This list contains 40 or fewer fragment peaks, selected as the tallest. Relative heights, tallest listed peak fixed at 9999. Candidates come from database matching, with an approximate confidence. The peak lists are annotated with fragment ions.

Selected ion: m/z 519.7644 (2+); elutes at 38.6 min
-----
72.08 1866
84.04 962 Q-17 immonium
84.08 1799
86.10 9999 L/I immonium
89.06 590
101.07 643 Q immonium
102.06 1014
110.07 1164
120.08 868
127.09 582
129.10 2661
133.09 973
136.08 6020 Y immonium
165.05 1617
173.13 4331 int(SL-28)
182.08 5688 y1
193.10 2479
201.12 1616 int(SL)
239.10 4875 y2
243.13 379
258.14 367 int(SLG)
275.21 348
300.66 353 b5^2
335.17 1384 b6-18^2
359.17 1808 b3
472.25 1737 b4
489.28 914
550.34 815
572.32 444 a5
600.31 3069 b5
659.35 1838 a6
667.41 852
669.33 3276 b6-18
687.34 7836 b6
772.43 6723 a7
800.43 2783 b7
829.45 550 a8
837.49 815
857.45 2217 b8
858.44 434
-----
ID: RSDLQSLGY - confident
PTMs: none | Formula: C44H71N13O16 | Theoretical neutral mass: 1037.5142 Da | Mass error: +0.1 ppm | Cleavages seen: 6 of 8 | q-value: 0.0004 | Protein match: Serine/threonine-protein kinase VRK3 (VRK3, Q8IV63) | Residues: 370-378 | Neutral mass: 1037.514 Da | Order not shown by the fragments: R1-D3

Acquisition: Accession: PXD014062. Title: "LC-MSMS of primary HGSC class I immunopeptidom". The sample under study is from Homo sapiens. Data were acquired on peptides that had not been treated with a protease. Spectrometer: Q Exactive HF.